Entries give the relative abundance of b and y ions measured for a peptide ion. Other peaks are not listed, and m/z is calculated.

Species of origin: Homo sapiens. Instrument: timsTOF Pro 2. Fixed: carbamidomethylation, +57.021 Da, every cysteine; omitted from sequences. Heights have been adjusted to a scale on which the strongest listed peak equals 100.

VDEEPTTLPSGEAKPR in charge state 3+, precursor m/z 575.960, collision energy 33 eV
421.230 ... 95 [y(8) 2+]
627.346 ... 98 [y(12) 2+]
691.867 ... 100 [y(13) 2+]
744.400 ... 75 [y(7)]
756.389 ... 75 [y(14) 2+]
776.380 ... 96 [b(15) 2+]
841.453 ... 76 [y(8)]
885.420 ... 91 [b(8)]
954.537 ... 89 [y(9)]
1055.584 ... 61 [y(10)]

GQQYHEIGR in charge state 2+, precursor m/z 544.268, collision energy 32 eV
232.140 ... 63 [y(2)]
345.224 ... 71 [y(3)]
474.267 ... 24 [y(4)]
477.209 ... 50 [b(4)]
611.326 ... 100 [y(5)]
614.268 ... 33 [b(5)]
743.311 ... 72 [b(6)]
774.389 ... 62 [y(6)]
856.395 ... 29 [b(7)]
902.448 ... 26 [y(7)]
1030.506 ... 25 [y(8)]

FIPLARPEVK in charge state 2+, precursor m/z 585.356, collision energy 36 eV
246.181 ... 17 [y(2)]
261.160 ... 12 [b(2)]
375.224 ... 1 [y(3)]
472.277 ... 19 [y(4)]
628.378 ... 7 [y(5)]
699.415 ... 22 [y(6)]
795.488 ... 7 [b(7)]
812.499 ... 18 [y(7)]
909.552 ... 100 [y(8)]
924.530 ... 9 [b(8)]
1022.636 ... 9 [y(9)]
1023.599 ... 7 [b(9)]

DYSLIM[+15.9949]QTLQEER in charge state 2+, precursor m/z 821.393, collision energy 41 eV
366.130 ... 43 [b(3)]
433.204 ... 35 [y(3)]
479.214 ... 70 [b(4)]
561.263 ... 67 [y(4)]
592.298 ... 65 [b(5)]
739.333 ... 45 [b(6)]
775.394 ... 23 [y(6)]
968.439 ... 48 [b(8)]
1050.488 ... 100 [y(8)]
1081.523 ... 42 [b(9)]
1163.573 ... 41 [y(9)]
1338.625 ... 44 [b(11)]
1363.689 ... 33 [y(11)]